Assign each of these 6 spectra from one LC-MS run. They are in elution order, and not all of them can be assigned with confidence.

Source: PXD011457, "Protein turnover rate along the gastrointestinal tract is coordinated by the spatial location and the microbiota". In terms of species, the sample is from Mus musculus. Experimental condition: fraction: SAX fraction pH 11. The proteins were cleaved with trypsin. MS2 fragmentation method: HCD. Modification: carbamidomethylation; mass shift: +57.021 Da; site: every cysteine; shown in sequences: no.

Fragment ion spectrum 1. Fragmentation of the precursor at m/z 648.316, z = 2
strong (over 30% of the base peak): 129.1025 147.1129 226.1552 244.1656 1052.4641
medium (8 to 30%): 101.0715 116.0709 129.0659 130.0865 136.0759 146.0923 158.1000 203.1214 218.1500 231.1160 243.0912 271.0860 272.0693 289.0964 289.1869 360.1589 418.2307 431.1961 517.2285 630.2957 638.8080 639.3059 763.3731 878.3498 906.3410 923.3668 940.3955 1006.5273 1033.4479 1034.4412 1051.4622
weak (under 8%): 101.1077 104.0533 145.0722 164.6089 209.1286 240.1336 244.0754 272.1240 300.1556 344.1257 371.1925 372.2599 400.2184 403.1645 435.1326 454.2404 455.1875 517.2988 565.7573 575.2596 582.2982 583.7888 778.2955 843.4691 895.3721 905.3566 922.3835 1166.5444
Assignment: unassigned
Precursor neutral mass: 1294.617 Da

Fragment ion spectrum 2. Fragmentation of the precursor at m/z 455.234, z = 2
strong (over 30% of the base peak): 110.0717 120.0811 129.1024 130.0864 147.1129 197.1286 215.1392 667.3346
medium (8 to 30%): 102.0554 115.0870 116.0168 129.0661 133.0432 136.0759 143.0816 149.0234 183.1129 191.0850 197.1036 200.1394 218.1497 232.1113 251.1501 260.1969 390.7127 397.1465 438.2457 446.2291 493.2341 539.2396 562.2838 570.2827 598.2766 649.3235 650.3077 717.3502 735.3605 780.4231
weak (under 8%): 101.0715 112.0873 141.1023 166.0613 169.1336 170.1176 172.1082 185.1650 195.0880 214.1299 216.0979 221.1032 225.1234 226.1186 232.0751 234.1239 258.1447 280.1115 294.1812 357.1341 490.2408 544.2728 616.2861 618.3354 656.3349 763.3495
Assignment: EIGRCFK (prob. 0.55)
Precursor neutral mass: 908.453 Da
Explained peaks: 102.0554 [a1] | 112.0873 [Imm-R-NH3] | 120.0811 [Imm-F] | 129.1024 [y1-H2O] | 130.0864 [y1-NH3] | 133.0432 [Imm-C(cam)] | 147.1129 [y1] | 214.1299 [int(GR)] | 215.1392 [a2] | 225.1234 [b2-H2O] | 294.1812 [y2] | 390.7127 [y6 2+] | 438.2457 [b4-H2O] | 446.2291 [p-H2O 2+] | 598.2766 [b5-H2O] | 616.2861 [b5] | 650.3077 [y5-NH3] | 667.3346 [y5] | 735.3605 [a6] | 763.3495 [b6] | 780.4231 [y6]

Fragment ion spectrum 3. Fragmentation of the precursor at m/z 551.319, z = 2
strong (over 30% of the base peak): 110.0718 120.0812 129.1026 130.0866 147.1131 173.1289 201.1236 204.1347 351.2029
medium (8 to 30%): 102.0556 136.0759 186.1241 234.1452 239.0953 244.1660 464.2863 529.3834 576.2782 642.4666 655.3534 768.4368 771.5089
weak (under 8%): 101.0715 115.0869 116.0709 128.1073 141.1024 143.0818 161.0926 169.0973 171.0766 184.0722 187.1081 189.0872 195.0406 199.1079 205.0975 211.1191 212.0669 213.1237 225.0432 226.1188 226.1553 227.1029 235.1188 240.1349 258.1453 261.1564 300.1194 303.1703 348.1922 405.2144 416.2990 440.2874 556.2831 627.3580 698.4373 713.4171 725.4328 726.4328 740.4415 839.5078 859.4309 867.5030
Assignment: no peptide assigned
Precursor neutral mass: 1100.623 Da

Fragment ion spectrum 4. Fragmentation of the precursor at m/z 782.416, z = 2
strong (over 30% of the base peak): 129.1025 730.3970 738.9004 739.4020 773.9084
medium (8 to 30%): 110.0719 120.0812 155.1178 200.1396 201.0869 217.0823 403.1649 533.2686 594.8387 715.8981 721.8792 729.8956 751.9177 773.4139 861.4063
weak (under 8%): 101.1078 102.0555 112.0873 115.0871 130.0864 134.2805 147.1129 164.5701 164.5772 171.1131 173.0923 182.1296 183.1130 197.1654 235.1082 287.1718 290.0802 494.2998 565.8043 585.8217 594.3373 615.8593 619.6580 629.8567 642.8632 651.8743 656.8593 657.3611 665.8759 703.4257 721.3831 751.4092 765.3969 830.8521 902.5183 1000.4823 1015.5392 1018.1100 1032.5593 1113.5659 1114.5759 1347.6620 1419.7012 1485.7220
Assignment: unknown
Precursor neutral mass: 1562.817 Da

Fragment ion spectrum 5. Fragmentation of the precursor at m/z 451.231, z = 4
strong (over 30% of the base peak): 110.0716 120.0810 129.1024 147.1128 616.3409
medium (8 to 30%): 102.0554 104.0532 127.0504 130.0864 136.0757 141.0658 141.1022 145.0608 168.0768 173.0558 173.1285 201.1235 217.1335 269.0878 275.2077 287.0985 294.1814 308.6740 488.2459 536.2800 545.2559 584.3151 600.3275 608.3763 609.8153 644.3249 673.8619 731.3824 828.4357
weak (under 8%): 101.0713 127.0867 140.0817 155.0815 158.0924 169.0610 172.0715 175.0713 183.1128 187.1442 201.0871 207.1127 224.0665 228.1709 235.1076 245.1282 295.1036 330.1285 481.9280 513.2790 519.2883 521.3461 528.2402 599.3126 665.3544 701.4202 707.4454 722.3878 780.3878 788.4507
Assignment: no reliable match
Precursor neutral mass: 1800.895 Da
Some peaks fit a peptide that may have been co-isolated: SKAEEVVSFVKK, 3+, precursor 450.93. Ions: 147.1128 [y1] | 275.2077 [y2] | 521.3461 [y4] | 545.2559 [b5] | 608.3763 [y5] | 644.3249 [b6] | 707.4454 [y6]

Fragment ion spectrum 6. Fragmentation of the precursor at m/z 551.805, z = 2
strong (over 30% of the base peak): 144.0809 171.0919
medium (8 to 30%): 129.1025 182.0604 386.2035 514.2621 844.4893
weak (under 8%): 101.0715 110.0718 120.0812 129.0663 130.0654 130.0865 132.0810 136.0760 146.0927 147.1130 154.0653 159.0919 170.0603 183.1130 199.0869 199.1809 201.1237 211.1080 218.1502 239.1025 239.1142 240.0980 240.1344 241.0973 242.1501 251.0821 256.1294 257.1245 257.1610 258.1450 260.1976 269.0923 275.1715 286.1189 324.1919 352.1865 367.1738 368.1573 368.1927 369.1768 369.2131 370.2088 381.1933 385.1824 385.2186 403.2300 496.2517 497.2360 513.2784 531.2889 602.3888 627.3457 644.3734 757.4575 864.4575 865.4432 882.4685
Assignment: none found
Precursor neutral mass: 1101.595 Da